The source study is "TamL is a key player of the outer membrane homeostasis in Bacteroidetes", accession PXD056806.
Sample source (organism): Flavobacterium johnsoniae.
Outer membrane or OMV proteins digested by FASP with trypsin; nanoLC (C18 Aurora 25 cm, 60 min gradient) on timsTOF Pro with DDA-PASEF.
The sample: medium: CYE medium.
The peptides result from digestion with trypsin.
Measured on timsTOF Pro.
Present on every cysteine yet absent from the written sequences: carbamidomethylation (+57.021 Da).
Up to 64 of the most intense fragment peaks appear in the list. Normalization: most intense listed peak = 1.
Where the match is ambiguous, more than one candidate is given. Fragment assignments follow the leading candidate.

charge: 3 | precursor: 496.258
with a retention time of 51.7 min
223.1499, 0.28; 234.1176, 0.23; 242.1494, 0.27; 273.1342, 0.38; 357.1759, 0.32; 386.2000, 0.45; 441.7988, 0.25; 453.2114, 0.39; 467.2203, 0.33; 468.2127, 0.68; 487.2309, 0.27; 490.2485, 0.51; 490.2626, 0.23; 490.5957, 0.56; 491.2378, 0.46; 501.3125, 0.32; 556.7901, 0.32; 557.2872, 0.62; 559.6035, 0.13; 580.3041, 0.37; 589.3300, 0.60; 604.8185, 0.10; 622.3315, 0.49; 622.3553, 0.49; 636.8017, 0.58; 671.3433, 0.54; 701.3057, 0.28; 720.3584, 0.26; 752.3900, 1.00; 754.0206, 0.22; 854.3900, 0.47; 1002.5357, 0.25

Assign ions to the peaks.
490.2626 (y4), 589.3300 (y5 +V), 752.3900 (y6 +Y), 1002.5357 (y8 +IH), 357.1759 (b3 +QDI), 386.2000 (y3-NH3), 556.7901 (y9-H2O^2), 557.2872 (y9-NH3^2), 671.3433 (y11-NH3^2), 467.2203 (b4-H2O), 468.2127 (b4-NH3), 580.3041 (b5-H2O), 490.2485 (b8-H2O^2), 242.1494 (internal-IQ), 487.2309 (internal-HYVS)

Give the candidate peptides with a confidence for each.
QDIQIHYVSLDR
Estimated probability: 0.99